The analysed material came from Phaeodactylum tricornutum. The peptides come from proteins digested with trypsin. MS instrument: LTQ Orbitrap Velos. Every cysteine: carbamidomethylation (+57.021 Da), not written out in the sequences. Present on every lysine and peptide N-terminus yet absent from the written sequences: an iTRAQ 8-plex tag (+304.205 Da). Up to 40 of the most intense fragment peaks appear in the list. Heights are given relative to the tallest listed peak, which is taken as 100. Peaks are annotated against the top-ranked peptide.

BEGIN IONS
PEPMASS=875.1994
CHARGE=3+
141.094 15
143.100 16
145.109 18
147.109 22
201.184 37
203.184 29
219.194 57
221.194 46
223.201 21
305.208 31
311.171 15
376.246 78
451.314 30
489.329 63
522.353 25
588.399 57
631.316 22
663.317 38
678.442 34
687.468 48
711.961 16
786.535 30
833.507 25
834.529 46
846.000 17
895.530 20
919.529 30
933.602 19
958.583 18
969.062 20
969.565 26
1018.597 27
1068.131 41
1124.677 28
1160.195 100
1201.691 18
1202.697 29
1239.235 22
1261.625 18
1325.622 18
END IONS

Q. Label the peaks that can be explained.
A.
  451.314 y1 +K
  522.353 y2 +A
  678.442 y4 +GV
  834.529 y6 +GV
  933.602 y7 +V
  711.961 y9 2+ +GK
  833.507 y11 2+ +EN
  919.529 y13 2+ +GD
  969.062 y14 2+ +V
  1018.597 y15 2+ +V
  1068.131 y16 2+ +V
  1124.677 y17 2+ +I
  376.246 b1 +A
  489.329 b2 +I
  588.399 b3 +V
  687.468 b4 +V
  786.535 b5 +V
  958.583 b7 +GD
  846.000 b11 2+
  895.530 b12 2+ +V
  969.565 y14 2+ M+1

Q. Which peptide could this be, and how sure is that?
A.
1. AIVVVGDENGKVGVGVAK | 99%